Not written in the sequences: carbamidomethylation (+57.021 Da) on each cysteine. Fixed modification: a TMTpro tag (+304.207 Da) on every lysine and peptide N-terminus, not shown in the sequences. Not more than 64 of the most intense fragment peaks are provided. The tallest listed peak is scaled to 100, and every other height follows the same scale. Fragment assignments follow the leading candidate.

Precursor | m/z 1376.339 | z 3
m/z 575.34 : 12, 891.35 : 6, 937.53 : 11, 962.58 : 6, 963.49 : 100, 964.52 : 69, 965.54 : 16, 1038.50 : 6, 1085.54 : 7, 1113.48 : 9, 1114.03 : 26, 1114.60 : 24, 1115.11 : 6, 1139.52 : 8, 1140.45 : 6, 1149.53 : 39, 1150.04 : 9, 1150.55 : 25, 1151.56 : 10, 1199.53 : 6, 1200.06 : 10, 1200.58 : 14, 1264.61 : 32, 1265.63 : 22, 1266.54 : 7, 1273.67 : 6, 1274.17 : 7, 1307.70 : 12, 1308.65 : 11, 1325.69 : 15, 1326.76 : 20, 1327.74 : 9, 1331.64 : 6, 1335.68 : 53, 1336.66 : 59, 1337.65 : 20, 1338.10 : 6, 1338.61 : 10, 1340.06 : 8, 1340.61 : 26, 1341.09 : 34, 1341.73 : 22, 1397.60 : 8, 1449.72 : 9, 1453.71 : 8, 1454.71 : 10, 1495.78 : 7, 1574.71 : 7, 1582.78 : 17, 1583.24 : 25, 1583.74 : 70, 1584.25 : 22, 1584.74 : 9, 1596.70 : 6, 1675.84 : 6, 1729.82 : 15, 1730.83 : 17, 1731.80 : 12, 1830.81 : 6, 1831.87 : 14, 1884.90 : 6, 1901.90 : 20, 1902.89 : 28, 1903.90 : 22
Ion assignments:
ion	m/z
y7	963.49
y8	1149.53
y8++	575.34
y9	1264.61
y10	1335.68
y13	1675.84
y19++	1114.03
y21++	1200.06
y23++	1338.10
b6	937.53
b7	1038.50
b8	1139.52
b10	1325.69
b11	1453.71
b13	1729.82
b14	1830.81
b15	1901.90
b23++	1340.61
b27++	1583.24
b10-H2O	1307.70
b15-NH3	1884.90
y7 isotope	964.52
b8 isotope	1140.45
y9 isotope	1265.63
b10-H2O isotope	1308.65
b11 isotope	1454.71
b13 isotope	1730.83
b15 isotope	1902.89
Leading candidate: LDEAGFTTSVQEFTAGGDTGYNLIADWPGGDEGK
ID confidence: 0.90
Monoisotopic mass: 4125.9940 Da
Intensity explained: 52%
Bonds covered: 14 of 33
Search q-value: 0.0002
Source protein: Aminopeptidase Y (Arg, Lys, Leu preference) (KY5_4733c, A0A291QDH2)
Position in protein: 89-122
Species: Streptomyces formicae
Precursor neutral mass: 4125.995 Da
Order not fixed by the main ion series: L1-F6, S9-V10, E12-F13, G16-Y21, N22-L23, P28-K34

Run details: The biological material was derived from Streptomyces formicae. Sample details: material: whole-cell biomass; medium: SFM agar; time: 5 days growth. Protease for the digest: trypsin. The peptide ions were fragmented by CID; the mass spectrometer was Orbitrap Eclipse. Fragment tolerance: 0.5 m/z.